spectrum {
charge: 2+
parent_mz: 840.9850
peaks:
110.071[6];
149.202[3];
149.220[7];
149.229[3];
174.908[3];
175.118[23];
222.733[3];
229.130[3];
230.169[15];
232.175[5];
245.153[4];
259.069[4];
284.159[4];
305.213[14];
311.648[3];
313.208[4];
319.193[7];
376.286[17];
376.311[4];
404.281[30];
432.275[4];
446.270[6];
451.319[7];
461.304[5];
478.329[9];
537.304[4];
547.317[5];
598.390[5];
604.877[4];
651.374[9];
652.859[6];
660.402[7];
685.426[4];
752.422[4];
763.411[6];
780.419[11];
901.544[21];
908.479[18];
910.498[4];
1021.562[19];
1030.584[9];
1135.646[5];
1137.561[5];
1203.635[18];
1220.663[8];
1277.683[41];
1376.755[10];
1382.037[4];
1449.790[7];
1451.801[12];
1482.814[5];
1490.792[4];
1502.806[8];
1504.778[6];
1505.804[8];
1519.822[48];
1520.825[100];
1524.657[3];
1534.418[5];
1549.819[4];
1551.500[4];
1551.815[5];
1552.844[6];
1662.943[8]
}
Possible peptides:
- [TMTpro]-VGW[Trp->Kynurenin]EQLLTSIAR (90%)
Modifications: a TMTpro tag on the N-terminus and oxidation to kynurenine on W3
Calculated mass: 1679.9531 Da
Error: +1.4 ppm
Bond coverage: 9 of 11
From protein: Alpha-actinin-3 (Actn3, O88990)
Protein positions: 728-739
Organism: Mus musculus
Measured neutral mass: 1679.955 Da
Residues the ladder does not order: S9-A11
Ions assigned:
  175.118 y(1)+
  229.130 y(2)-NH3+
  305.213 whole tag
  376.286 a(1)+
  404.281 b(1)+
  446.270 y(4)+
  461.304 b(2)+
  547.317 y(5)+
  651.374 b(3)+
  660.402 y(6)+
  752.422 a(4)+
  780.419 b(4)+
  901.544 y(8)+
  908.479 b(5)+
  1021.562 b(6)+
  1030.584 y(9)+
  1203.635 y(10)-NH3+
  1220.663 y(10)+
  1277.683 y(11)+

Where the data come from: Sample origin: Mus musculus. Protein cleavage by trypsin. Instrument = Orbitrap Fusion Lumos.